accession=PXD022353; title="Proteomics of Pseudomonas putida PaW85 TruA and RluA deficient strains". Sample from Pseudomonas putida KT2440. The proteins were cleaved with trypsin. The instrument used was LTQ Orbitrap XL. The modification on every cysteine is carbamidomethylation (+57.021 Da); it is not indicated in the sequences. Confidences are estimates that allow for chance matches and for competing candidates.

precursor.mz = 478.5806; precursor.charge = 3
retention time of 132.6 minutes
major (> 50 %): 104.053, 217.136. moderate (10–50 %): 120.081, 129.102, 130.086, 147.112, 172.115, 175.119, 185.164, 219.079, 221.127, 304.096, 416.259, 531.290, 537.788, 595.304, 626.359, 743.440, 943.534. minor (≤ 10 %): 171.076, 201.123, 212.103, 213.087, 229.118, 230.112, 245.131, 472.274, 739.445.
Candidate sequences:
* MLDMGFIHDVKK [high]
PTMs: none
Calculated mass: 1432.7207 Da
Error: -0.5 ppm
Matched intensity: 70%
Backbone bonds with an ion: 6 of 11
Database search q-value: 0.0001
Organism: Pseudomonas putida
Precursor neutral mass: 1432.720 Da
Peak annotations: y1 (147.112) | y5 (626.359) | y6 (739.445) | y8 (943.534) | y8(2+) (472.274) | y9(2+) (537.788) | y10(2+) (595.304) | b2 (245.131) | y1-18 (129.102) | y1-17 (130.086) | a2 (217.136) | internal LD-28 (201.123) | internal LD (229.118) | internal DMG (304.096) | immonium M (104.053) | immonium F (120.081)